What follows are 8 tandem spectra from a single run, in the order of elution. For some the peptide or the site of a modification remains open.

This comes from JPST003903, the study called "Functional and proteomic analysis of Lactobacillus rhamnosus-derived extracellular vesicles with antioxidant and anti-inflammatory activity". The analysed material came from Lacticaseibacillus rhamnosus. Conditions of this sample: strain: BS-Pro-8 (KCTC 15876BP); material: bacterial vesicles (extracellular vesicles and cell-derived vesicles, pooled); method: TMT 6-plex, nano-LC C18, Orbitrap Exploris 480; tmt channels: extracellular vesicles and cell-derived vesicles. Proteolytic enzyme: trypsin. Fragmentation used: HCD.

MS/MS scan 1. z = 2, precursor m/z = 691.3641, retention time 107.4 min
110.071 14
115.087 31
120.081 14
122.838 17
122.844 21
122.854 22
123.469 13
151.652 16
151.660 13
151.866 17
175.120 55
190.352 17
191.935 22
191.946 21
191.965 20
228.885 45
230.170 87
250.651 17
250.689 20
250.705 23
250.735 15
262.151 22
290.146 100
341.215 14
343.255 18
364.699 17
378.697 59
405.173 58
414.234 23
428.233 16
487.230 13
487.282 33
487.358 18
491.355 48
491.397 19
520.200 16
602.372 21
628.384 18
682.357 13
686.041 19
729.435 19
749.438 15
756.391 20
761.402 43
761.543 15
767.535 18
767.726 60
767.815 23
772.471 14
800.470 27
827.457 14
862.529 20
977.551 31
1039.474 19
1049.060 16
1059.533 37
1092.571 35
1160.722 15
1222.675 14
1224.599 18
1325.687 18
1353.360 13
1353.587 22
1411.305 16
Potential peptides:
1. (tmt)-LTSAFLN(deam)DDR	99%
PTMs: a TMT 6/10/11-plex tag on the N-terminus and deamidation on N7
Protein's organism: Lacticaseibacillus rhamnosus
Peaks accounted for:
110.071 14 none
115.087 31 none
120.081 14 imm(F)
122.838 17 none
122.844 21 none
122.854 22 none
123.469 13 none
151.652 16 none
151.660 13 none
151.866 17 none
175.120 55 y1
190.352 17 none
191.935 22 none
191.946 21 none
191.965 20 none
228.885 45 none
230.170 87 whole tag
250.651 17 none
250.689 20 none
250.705 23 none
250.735 15 none
262.151 22 none
290.146 100 y2
341.215 14 none
343.255 18 b1
364.699 17 none
378.697 59 none
405.173 58 y3
414.234 23 none
428.233 16 none
487.230 13 none
487.282 33 none
487.358 18 none
491.355 48 none
491.397 19 none
520.200 16 y4
602.372 21 b4
628.384 18 none
682.357 13 parent-H2O++
686.041 19 none
729.435 19 none
749.438 15 b5
756.391 20 none
761.402 43 none
761.543 15 none
767.535 18 none
767.726 60 none
767.815 23 none
772.471 14 none
800.470 27 none
827.457 14 none
862.529 20 b6
977.551 31 b7
1039.474 19 y9
1049.060 16 none
1059.533 37 none
1092.571 35 b8
1160.722 15 none
1222.675 14 none
1224.599 18 none
1325.687 18 none
1353.360 13 none
1353.587 22 none
1411.305 16 none

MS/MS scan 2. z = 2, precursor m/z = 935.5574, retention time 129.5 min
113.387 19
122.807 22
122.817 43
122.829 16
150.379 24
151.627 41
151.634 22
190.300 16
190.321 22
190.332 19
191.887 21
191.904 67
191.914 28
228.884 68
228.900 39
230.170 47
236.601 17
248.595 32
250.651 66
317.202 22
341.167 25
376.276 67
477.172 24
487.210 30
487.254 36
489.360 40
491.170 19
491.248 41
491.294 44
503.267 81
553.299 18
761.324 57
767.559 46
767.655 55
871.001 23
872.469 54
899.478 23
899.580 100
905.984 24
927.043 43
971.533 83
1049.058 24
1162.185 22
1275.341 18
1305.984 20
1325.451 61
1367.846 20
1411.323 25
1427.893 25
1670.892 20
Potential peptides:
1. (tmt)-SADLANAVPEAILK(tmt)	80%
Peaks accounted for:
113.387 19 none
122.807 22 none
122.817 43 none
122.829 16 none
150.379 24 none
151.627 41 none
151.634 22 none
190.300 16 none
190.321 22 none
190.332 19 none
191.887 21 none
191.904 67 none
191.914 28 none
228.884 68 none
228.900 39 none
230.170 47 whole tag
236.601 17 none
248.595 32 none
250.651 66 none
317.202 22 b1
341.167 25 none
376.276 67 y1
477.172 24 none
487.210 30 none
487.254 36 none
489.360 40 y2
491.170 19 none
491.248 41 none
491.294 44 none
503.267 81 b3
553.299 18 none
761.324 57 none
767.559 46 none
767.655 55 none
871.001 23 none
872.469 54 b7
899.478 23 none
899.580 100 y6
905.984 24 none
927.043 43 parent-NH3++
971.533 83 b8
1049.058 24 none
1162.185 22 none
1275.341 18 none
1305.984 20 none
1325.451 61 none
1367.846 20 y11
1411.323 25 none
1427.893 25 none
1670.892 20 none

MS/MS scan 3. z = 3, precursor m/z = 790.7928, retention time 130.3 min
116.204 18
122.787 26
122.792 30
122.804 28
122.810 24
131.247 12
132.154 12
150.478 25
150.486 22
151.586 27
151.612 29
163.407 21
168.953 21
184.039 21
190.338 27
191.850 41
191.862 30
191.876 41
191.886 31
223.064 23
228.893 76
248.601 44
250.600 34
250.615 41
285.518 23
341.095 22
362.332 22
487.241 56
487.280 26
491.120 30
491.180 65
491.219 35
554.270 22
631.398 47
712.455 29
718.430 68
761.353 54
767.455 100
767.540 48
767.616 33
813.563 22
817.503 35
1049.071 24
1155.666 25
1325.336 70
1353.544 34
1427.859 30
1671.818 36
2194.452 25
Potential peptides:
1. (tmt)-ALLGQNETVIN(deam)GLVSPTGK(tmt)	60%
Peaks accounted for:
116.204 18 none
122.787 26 none
122.792 30 none
122.804 28 none
122.810 24 none
131.247 12 none
132.154 12 none
150.478 25 none
150.486 22 none
151.586 27 none
151.612 29 none
163.407 21 none
168.953 21 none
184.039 21 none
190.338 27 none
191.850 41 none
191.862 30 none
191.876 41 none
191.886 31 none
223.064 23 none
228.893 76 none
248.601 44 none
250.600 34 none
250.615 41 none
285.518 23 none
341.095 22 none
362.332 22 none
487.241 56 none
487.280 26 none
491.120 30 none
491.180 65 none
491.219 35 none
554.270 22 none
631.398 47 y4
712.455 29 b5
718.430 68 y5
761.353 54 none
767.455 100 none
767.540 48 none
767.616 33 none
813.563 22 none
817.503 35 y6
1049.071 24 none
1155.666 25 b9
1325.336 70 none
1353.544 34 none
1427.859 30 none
1671.818 36 none
2194.452 25 none

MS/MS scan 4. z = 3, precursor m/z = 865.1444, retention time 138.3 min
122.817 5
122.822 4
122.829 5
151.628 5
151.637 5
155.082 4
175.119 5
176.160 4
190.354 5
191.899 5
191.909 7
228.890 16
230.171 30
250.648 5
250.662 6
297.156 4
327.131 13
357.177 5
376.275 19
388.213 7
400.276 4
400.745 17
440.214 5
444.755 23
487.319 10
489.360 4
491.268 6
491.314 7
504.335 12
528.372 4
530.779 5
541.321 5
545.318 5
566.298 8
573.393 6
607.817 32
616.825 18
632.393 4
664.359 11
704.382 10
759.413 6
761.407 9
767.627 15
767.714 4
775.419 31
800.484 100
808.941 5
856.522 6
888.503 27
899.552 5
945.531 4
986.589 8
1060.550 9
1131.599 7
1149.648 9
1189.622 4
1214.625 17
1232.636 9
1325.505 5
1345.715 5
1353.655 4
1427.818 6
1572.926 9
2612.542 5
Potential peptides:
1. (tmt)-PDVYAIGDATLVYSVPAQQK(tmt)	99%
PTMs: a TMT 6/10/11-plex tag on the N-terminus and a TMT 6/10/11-plex tag on K20
Peaks accounted for:
122.817 5 none
122.822 4 none
122.829 5 none
151.628 5 none
151.637 5 none
155.082 4 none
175.119 5 none
176.160 4 none
190.354 5 none
191.899 5 none
191.909 7 none
228.890 16 none
230.171 30 whole tag
250.648 5 none
250.662 6 none
297.156 4 internal PAQ
327.131 13 none
357.177 5 internal AIGD
376.275 19 y1
388.213 7 none
400.276 4 none
400.745 17 y5++
440.214 5 none
444.755 23 none
487.319 10 none
489.360 4 none
491.268 6 none
491.314 7 none
504.335 12 y2
528.372 4 none
530.779 5 none
541.321 5 b3
545.318 5 none
566.298 8 none
573.393 6 none
607.817 32 none
616.825 18 none
632.393 4 y3
664.359 11 none
704.382 10 b4
759.413 6 none
761.407 9 none
767.627 15 none
767.714 4 none
775.419 31 b5
800.484 100 y5
808.941 5 none
856.522 6 none
888.503 27 b6
899.552 5 y6
945.531 4 b7
986.589 8 y7
1060.550 9 b8
1131.599 7 b9
1149.648 9 y8
1189.622 4 none
1214.625 17 b10-H2O
1232.636 9 b10
1325.505 5 none
1345.715 5 b11
1353.655 4 none
1427.818 6 none
1572.926 9 none
2612.542 5 none

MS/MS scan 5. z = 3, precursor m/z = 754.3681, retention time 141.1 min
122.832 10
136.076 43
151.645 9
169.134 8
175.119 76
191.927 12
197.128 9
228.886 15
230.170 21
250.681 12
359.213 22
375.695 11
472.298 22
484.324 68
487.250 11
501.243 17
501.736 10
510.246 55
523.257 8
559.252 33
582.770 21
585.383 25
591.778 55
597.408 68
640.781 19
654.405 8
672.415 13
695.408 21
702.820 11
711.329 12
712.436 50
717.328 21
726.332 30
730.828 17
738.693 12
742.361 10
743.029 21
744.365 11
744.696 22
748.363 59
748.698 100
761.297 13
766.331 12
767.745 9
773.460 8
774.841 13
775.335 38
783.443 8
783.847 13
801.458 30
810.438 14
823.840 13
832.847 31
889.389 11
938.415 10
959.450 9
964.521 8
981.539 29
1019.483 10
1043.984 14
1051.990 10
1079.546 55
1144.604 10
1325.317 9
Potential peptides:
1. (tmt)-ELLSEYDYPGDDIPVLR + a calcium ion in place of two protons (+37.947 Da) (site open)	90%
Peaks accounted for:
122.832 10 none
136.076 43 imm(Y)
151.645 9 none
169.134 8 internal PV-CO
175.119 76 y1
191.927 12 none
197.128 9 internal PV
228.886 15 none
230.170 21 whole tag
250.681 12 none
359.213 22 b1
375.695 11 none
472.298 22 b2
484.324 68 y4
487.250 11 none
501.243 17 y9-H2O++
501.736 10 y9-NH3++
510.246 55 y9++
523.257 8 none
559.252 33 none
582.770 21 y10-H2O++
585.383 25 b3
591.778 55 y10++
597.408 68 y5
640.781 19 y11-NH3++
654.405 8 b4-H2O
672.415 13 b4
695.408 21 y6-NH3
702.820 11 none
711.329 12 none
712.436 50 y6
717.328 21 none
726.332 30 none
730.828 17 y12++
738.693 12 none
742.361 10 none
743.029 21 none
744.365 11 none
744.696 22 none
748.363 59 parent-H2O+++
748.698 100 parent-NH3+++
761.297 13 none
766.331 12 none
767.745 9 none
773.460 8 a5
774.841 13 none
775.335 38 none
783.443 8 b5-H2O
783.847 13 none
801.458 30 b5
810.438 14 none
823.840 13 none
832.847 31 none
889.389 11 none
938.415 10 none
959.450 9 none
964.521 8 b6
981.539 29 none
1019.483 10 y9
1043.984 14 none
1051.990 10 none
1079.546 55 b7
1144.604 10 none
1325.317 9 none

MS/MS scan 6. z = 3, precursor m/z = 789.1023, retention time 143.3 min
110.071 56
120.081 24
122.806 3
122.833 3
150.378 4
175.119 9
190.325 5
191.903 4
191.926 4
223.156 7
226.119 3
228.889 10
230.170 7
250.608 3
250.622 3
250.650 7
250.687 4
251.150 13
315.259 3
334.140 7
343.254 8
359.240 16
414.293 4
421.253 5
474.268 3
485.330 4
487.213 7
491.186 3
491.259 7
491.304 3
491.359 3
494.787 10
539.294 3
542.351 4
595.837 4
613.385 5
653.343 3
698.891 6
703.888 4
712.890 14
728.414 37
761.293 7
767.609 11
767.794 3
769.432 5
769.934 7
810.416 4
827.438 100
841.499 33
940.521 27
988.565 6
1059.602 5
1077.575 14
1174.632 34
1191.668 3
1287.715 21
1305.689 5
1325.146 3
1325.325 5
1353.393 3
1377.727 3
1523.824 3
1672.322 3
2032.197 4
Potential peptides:
1. (tmt)-IAAGADLFADLHLPQQDALR as its M+1 isotope	99%
PTMs: a TMT 6/10/11-plex tag on the N-terminus
Peaks accounted for:
110.071 56 imm(H)
120.081 24 imm(F)
122.806 3 none
122.833 3 none
150.378 4 none
175.119 9 y1
190.325 5 none
191.903 4 none
191.926 4 none
223.156 7 internal LH-CO
226.119 3 internal PQ
228.889 10 none
230.170 7 whole tag
250.608 3 none
250.622 3 none
250.650 7 none
250.687 4 none
251.150 13 internal LH
315.259 3 a1
334.140 7 internal FAD
343.254 8 b1
359.240 16 y3
414.293 4 b2
421.253 5 none
474.268 3 y4
485.330 4 b3
487.213 7 none
491.186 3 none
491.259 7 none
491.304 3 none
491.359 3 none
494.787 10 none
539.294 3 y9++
542.351 4 b4
595.837 4 y10++
613.385 5 b5
653.343 3 y11++
698.891 6 none
703.888 4 b12-H2O++
712.890 14 b12++
728.414 37 b6
761.293 7 none
767.609 11 none
767.794 3 none
769.432 5 b13++
769.934 7 b13++ isotope
810.416 4 y7-NH3
827.438 100 y7
841.499 33 b7
940.521 27 y8
988.565 6 b8
1059.602 5 b9
1077.575 14 y9
1174.632 34 b10
1191.668 3 none
1287.715 21 b11
1305.689 5 y11
1325.146 3 none
1325.325 5 none
1353.393 3 none
1377.727 3 none
1523.824 3 none
1672.322 3 none
2032.197 4 none

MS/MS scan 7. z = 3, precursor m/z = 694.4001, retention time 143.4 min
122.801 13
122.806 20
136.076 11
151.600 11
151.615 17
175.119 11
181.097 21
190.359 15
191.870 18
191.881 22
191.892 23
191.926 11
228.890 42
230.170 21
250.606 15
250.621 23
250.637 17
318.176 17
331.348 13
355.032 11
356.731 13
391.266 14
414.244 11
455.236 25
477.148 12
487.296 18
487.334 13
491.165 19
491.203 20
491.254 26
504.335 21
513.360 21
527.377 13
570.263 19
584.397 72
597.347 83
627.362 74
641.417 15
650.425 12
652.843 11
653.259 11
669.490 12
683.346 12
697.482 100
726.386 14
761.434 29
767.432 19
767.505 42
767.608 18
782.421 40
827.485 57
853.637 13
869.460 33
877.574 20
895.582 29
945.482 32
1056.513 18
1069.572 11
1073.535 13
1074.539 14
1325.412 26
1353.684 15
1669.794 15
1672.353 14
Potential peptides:
1. (tmt)-IVGAAADLASLSAALSHQR as its M+1 isotope	65%
Peaks accounted for:
122.801 13 none
122.806 20 none
136.076 11 none
151.600 11 none
151.615 17 none
175.119 11 y1
181.097 21 none
190.359 15 none
191.870 18 none
191.881 22 none
191.892 23 none
191.926 11 none
228.890 42 none
230.170 21 whole tag
250.606 15 none
250.621 23 none
250.637 17 none
318.176 17 none
331.348 13 none
355.032 11 none
356.731 13 none
391.266 14 none
414.244 11 none
455.236 25 none
477.148 12 none
487.296 18 none
487.334 13 none
491.165 19 none
491.203 20 none
491.254 26 none
504.335 21 none
513.360 21 none
527.377 13 none
570.263 19 none
584.397 72 none
597.347 83 none
627.362 74 y12++
641.417 15 b5
650.425 12 none
652.843 11 none
653.259 11 none
669.490 12 none
683.346 12 none
697.482 100 none
726.386 14 none
761.434 29 none
767.432 19 none
767.505 42 none
767.608 18 none
782.421 40 y7
827.485 57 b7
853.637 13 none
869.460 33 y8
877.574 20 none
895.582 29 none
945.482 32 none
1056.513 18 none
1069.572 11 y10
1073.535 13 none
1074.539 14 none
1325.412 26 none
1353.684 15 none
1669.794 15 none
1672.353 14 none

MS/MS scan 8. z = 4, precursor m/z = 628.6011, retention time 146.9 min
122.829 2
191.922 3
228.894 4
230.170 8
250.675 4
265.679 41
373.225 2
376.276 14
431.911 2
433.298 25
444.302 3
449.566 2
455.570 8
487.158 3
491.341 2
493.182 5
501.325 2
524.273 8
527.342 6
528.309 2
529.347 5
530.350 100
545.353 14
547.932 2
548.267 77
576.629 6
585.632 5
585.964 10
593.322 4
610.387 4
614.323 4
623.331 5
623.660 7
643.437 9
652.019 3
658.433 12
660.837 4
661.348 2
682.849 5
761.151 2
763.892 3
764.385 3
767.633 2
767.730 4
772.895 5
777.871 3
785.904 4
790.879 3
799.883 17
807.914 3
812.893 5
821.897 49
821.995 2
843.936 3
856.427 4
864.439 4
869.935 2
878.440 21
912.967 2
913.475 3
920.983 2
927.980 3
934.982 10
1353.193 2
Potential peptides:
1. (tmt)-TLTLPAASNIDYDIIIPGK(tmt) with a calcium ion in place of two protons (+37.947 Da); the site is not settled	90%
Peaks accounted for:
122.829 2 none
191.922 3 none
228.894 4 none
230.170 8 whole tag
250.675 4 none
265.679 41 y3++
373.225 2 none
376.276 14 y1
431.911 2 none
433.298 25 y2
444.302 3 b2
449.566 2 none
455.570 8 none
487.158 3 none
491.341 2 none
493.182 5 none
501.325 2 none
524.273 8 none
527.342 6 b3-H2O
528.309 2 none
529.347 5 none
530.350 100 y3
545.353 14 b3
547.932 2 none
548.267 77 none
576.629 6 none
585.632 5 none
585.964 10 none
593.322 4 none
610.387 4 none
614.323 4 none
623.331 5 none
623.660 7 none
643.437 9 y4
652.019 3 none
658.433 12 b4
660.837 4 none
661.348 2 none
682.849 5 none
761.151 2 none
763.892 3 none
764.385 3 none
767.633 2 none
767.730 4 none
772.895 5 none
777.871 3 none
785.904 4 none
790.879 3 none
799.883 17 none
807.914 3 y12++
812.893 5 none
821.897 49 none
821.995 2 none
843.936 3 none
856.427 4 none
864.439 4 none
869.935 2 none
878.440 21 none
912.967 2 none
913.475 3 none
920.983 2 none
927.980 3 none
934.982 10 none
1353.193 2 none